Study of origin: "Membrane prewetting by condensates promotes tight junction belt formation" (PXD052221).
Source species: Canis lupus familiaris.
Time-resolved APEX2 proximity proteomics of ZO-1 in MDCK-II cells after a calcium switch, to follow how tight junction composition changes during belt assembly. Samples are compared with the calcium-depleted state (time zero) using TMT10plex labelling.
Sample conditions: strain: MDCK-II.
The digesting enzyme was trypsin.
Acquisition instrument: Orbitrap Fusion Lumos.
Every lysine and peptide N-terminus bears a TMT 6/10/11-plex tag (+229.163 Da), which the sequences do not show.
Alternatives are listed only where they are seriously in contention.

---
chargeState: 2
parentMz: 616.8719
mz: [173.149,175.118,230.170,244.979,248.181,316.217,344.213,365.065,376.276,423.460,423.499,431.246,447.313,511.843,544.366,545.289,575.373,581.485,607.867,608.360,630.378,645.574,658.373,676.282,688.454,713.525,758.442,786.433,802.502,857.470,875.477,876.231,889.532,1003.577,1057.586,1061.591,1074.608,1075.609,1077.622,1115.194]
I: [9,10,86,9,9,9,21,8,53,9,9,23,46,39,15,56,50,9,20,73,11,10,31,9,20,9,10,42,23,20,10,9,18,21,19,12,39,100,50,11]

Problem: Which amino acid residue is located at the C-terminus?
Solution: K (lysine).

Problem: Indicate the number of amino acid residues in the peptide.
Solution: The peptide is 7 residues long.

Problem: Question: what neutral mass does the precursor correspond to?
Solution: 1231.729 Da, i.e. (m/z − 1.00728) × 2.

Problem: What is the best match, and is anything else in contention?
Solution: NSNIQAK
Estimated confidence: near certain

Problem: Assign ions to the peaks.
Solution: 230.170 whole tag; 608.360 precursor-NH3 2+; 545.289 b3; 376.276 y1; 575.373 y3; 447.313 y2; 786.433 b5; 658.373 b4; 802.502 y5; 431.246 b2; 344.213 b1; 688.454 y4; 607.867 precursor-H2O 2+; 857.470 b6; 889.532 y6; 630.378 a4; 758.442 a5; 316.217 a1

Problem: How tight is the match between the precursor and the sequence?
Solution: A theoretical m/z of 616.8718 puts the error at +0.2 ppm.

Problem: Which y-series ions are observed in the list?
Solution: y1, y2, y3, y4, y5 and y6.